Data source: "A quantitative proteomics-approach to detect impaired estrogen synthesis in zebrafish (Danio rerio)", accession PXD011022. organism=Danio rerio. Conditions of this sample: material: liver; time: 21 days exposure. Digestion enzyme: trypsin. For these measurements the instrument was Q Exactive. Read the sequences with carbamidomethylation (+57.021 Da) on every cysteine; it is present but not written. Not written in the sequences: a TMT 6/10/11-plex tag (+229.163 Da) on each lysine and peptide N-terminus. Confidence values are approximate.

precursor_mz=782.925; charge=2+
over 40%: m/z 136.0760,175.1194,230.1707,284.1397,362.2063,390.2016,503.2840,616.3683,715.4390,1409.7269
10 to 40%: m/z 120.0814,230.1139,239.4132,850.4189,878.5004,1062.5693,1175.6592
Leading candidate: CLIVYPWTQR
Confidence: high
Other possibilities: none found
Modified residues: only the fixed ones; Formula: C70[13C]4H114N17[15N]O17S; Calculated monoisotopic mass: 1563.8435 Da; Bonds covered: 6 of 9; Observed mass: 1563.835 Da; Residues whose order the peaks leave open: P6-Q9
Assignments: 175.1194 -> y1 | 850.4189 -> y6 | 1062.5693 -> y8 | 1175.6592 -> y9 | 390.2016 -> b1 | 503.2840 -> b2 | 616.3683 -> b3 | 715.4390 -> b4 | 878.5004 -> b5 | 362.2063 -> a1 | 230.1139 -> internal-TQ | 284.1397 -> internal-PW | 136.0760 -> immonium Y | 230.1707 -> cleaved tag